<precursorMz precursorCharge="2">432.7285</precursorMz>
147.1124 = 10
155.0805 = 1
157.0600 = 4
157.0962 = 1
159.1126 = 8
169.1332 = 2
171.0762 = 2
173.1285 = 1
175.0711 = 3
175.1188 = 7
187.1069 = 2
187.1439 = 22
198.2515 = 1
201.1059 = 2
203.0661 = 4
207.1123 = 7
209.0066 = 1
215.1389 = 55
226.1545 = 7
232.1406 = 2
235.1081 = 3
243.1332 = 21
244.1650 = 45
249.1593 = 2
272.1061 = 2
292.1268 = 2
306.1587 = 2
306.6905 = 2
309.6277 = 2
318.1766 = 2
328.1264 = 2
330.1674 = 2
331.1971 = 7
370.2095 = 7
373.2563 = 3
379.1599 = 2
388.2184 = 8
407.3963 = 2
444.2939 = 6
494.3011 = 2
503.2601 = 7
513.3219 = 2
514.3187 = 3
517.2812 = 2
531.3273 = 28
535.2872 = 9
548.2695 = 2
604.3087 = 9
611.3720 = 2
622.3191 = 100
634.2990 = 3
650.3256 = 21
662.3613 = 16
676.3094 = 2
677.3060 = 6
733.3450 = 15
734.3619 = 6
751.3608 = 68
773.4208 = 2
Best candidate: IESFGSPK (confident, 99%)
Calculated mass: 863.4389 Da; Mass error: +4.1 ppm; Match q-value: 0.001; Protein match: E3 SUMO-protein ligase RanBP2 (RANBP2, P49792); Stretches of unproven order: none
Fragment annotation: y6 622.32, y7 751.36, a2 215.14, y2 244.17, b2 243.13, y7-H2O 733.35, y1 147.11, y6-H2O 604.31, y5 535.29, y4 388.22, y4-H2O 370.21, y3 331.20, y2-H2O 226.15, SF-CO internal 207.11, SF internal 235.11, y5-H2O 517.28, SFGS internal 379.16, b3 330.17, SFG internal 292.13

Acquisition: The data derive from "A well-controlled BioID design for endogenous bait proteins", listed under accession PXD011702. Sample from Homo sapiens. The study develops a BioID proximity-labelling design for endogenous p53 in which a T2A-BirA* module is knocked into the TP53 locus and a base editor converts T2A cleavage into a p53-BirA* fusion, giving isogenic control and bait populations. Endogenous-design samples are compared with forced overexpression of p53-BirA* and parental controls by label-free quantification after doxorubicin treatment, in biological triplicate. Recorded for this sample: strain: HCT116; material: cells; treatment: doxorubicin and biotin; dose: doxorubicin 1 µM; biotin 50 µM; time: 24 h; medium: McCoy's 5A with dialyzed FBS; extract: streptavidin enrichment of biotinylated proteins. The digest was prepared with trypsin. Measurements were performed with Q Exactive as the instrument. Peaks come from MaxQuant's processed lists, in which most multiply charged fragments are given as 1+.